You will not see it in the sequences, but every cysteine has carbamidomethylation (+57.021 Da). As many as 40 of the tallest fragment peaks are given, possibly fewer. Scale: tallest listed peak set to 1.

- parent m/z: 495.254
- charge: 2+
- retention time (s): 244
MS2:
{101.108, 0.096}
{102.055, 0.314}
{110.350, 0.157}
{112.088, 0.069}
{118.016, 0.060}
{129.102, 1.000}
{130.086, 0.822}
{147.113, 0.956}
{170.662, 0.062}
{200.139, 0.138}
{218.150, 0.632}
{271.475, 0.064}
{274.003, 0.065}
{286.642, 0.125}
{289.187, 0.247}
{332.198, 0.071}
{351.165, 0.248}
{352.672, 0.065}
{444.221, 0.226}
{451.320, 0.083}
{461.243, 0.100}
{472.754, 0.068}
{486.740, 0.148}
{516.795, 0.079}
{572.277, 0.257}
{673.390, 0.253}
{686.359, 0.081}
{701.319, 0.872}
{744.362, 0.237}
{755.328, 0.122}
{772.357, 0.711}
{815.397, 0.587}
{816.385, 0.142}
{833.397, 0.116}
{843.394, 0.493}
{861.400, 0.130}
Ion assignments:
m/z 147.113: y(1) +K
m/z 218.150: y(2) +A
m/z 289.187: y(3) +A
m/z 833.397: y(8)
m/z 444.221: b(4)
m/z 572.277: b(5) +Q
m/z 286.642: b(5) 2+
m/z 701.319: b(6) +E
m/z 351.165: b(6) 2+
m/z 772.357: b(7) +A
m/z 843.394: b(8) +A
m/z 129.102: y(1)-H2O
m/z 130.086: y(1)-NH3
m/z 200.139: y(2)-H2O
m/z 755.328: b(7)-NH3
m/z 744.362: a(7)
m/z 815.397: a(8)
m/z 486.740: p-NH3 2+
m/z 101.108: immonium K
m/z 102.055: immonium E
m/z 112.088: immonium R-NH3
Leading candidate: RGTEQEAAK - firm
Modifications: none; Intensity explained: 85%; Backbone bonds with an ion: 6 of 8; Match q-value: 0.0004; From protein: Thyroid hormone receptor-associated protein 3 (THRAP3, Q9Y2W1); Species: Homo sapiens; Measured neutral mass: 988.493 Da

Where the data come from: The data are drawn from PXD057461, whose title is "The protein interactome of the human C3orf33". The sample comes from Homo sapiens. RIPA/IP buffer lysis, anti-Flag M2 magnetic bead pull-down, 3xFlag peptide elution, reduction, alkylation, trypsin digestion, C18 desalting; LC-MS/MS on Q Exactive. Sample details: strain: U2OS; material: cells; genotype: stable expression of 3xFlag-tagged C3orf33; treatment: anti-Flag affinity purification; medium: DMEM high glucose with 10% FBS; extract: anti-Flag bead eluate (3xFlag peptide competition). The peptides come from proteins digested with trypsin. Data acquired on Q Exactive.